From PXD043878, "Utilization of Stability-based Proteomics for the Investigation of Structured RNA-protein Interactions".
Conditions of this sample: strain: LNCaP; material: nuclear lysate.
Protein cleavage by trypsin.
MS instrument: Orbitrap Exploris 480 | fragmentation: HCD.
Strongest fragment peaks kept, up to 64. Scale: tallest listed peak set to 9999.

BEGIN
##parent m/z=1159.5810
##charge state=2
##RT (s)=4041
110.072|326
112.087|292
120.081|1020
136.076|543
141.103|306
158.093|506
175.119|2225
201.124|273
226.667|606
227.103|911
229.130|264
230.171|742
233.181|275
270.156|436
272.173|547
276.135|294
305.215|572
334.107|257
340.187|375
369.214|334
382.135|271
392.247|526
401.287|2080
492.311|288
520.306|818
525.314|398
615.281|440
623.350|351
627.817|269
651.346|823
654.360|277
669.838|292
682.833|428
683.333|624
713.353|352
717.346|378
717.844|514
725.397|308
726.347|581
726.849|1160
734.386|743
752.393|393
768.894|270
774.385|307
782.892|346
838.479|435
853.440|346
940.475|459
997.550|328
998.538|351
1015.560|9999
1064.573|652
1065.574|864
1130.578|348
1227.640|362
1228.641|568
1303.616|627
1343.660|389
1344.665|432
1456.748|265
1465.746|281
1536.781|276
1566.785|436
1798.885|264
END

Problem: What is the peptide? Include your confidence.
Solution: (+304.21)-SQMTTSFTDPAISMDLLR (0.99)

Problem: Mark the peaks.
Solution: 175.119 = y(1); 401.287 = y(3); 734.386 = y(6); 1015.560 = y(9); 1130.578 = y(10); 1465.746 = y(13); 1566.785 = y(14); 1798.885 = y(16); 392.247 = b(1); 520.306 = b(2); 651.346 = b(3); 752.393 = b(4); 853.440 = b(5); 940.475 = b(6); 1303.616 = b(9); 158.093 = y(1)-NH3; 997.550 = y(9)-H2O; 998.538 = y(9)-NH3; 492.311 = a(2); 623.350 = a(3); 201.124 = int(IS); 334.107 = int(SMD); 369.214 = int(PAIS); 615.281 = int(PAISMD); 112.087 = Imm-R-NH3; 120.081 = Imm-F; 305.215 = whole tag

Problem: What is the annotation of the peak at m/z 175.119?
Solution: m/z 175.119: y(1), the last residue (R), charge 1+.

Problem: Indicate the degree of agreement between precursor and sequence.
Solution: By calculation the m/z is 1159.5882, which means an error of -6.2 ppm.